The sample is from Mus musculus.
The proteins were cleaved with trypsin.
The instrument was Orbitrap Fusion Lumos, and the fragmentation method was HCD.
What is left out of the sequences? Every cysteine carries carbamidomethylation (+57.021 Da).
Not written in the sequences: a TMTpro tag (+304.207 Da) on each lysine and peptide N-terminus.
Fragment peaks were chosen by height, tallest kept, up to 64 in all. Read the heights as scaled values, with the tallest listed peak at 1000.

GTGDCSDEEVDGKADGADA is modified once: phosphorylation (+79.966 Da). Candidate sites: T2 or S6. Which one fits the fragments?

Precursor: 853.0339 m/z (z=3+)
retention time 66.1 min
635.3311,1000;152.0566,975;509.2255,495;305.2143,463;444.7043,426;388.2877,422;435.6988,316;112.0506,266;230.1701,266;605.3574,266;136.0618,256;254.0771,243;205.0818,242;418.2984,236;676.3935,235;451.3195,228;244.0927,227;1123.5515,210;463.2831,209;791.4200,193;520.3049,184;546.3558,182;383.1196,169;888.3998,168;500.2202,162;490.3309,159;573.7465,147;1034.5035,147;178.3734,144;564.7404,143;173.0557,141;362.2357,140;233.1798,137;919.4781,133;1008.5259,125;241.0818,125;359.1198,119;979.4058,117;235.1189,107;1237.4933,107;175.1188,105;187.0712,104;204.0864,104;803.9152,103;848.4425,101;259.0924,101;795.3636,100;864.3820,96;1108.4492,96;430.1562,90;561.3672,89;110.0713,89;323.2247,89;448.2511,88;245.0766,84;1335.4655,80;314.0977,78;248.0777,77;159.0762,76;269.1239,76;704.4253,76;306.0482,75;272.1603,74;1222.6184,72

The modification must be on S6, not on T2, to fit b(2) at 463.2831, b(3) at 520.3049 and b(4) at 635.3311. Assigned site S6: GTGDCS(+79.97)DEEVDGKADGADA.

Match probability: 99%
Fragment annotation:
- y(2), 205.0818
- y(8), 1008.5259
- y(9), 1123.5515
- y(10), 1222.6184
- b(1), 362.2357
- b(2), 463.2831
- b(3), 520.3049
- b(4), 635.3311
- b(5), 795.3636
- b(9), 1335.4655
- y(2)-18, 187.0712
- y(5)-18, 430.1562
- b(6)-98, 864.3820
- b(7)-98, 979.4058
- b(8)-98, 1108.4492
- b(9)-98, 1237.4933
- int ADG, 244.0927
- int DGAD, 359.1198
- int GKA, 561.3672
- int DGK, 605.3574
- int DGKA, 676.3935
- int VDGK, 704.4253
- whole tag, 305.2143